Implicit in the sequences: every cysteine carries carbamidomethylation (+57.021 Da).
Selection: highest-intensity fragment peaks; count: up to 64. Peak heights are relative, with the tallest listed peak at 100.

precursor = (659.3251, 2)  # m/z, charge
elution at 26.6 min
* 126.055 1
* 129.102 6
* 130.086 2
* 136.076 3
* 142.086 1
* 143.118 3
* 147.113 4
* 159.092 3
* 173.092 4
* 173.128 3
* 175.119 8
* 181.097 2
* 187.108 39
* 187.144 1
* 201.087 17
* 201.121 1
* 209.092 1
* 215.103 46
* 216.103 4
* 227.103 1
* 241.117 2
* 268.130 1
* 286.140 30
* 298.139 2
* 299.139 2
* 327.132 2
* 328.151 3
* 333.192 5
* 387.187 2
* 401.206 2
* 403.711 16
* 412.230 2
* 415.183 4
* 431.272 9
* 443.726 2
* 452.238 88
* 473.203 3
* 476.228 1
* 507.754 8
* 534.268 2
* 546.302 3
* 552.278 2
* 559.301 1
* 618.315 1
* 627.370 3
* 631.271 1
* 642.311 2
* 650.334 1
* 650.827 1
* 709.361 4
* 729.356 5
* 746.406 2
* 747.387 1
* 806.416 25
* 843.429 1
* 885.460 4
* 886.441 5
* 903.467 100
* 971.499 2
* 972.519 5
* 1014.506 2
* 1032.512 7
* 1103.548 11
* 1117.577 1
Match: DVAEPPYDQKR 99%
Mods: none
Calculated monoisotopic mass: 1316.6361 Da
Mass error: -0.3 ppm
Explained intensity: 86%
Backbone bonds with an ion: 8 of 10
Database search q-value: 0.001
Peptide ends: one end was not made by the enzyme
Residues whose order the peaks leave open: D1-V2, Q9-K10
Peak assignments: {"136.076": "immonium Y", "173.092": "internal AE-CO", "175.119": "y1", "187.108": "a2", "201.087": "internal AE", "209.092": "internal EP-H2O", "215.103": "b2", "227.103": "internal EP", "268.130": "b3-H2O", "286.140": "b3", "298.139": "internal AEP", "387.187": "a4", "403.711": "y6++", "415.183": "b4", "431.272": "y3", "443.726": "y7-NH3++", "452.238": "y7++", "473.203": "internal PPYD", "507.754": "y8-H2O++", "546.302": "y4", "552.278": "y9++", "709.361": "y5", "729.356": "internal PPYDQK", "806.416": "y6", "885.460": "y7-H2O", "886.441": "y7-NH3", "903.467": "y7", "1014.506": "y8-H2O", "1032.512": "y8", "1103.548": "y9"}

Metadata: Sample conditions: organism: Metallosphaera javensis; material: whole cells; treatment: none (host monoculture). Digestion enzyme: trypsin. Instrument used: Orbitrap Exploris 480. Fragmentation used: HCD.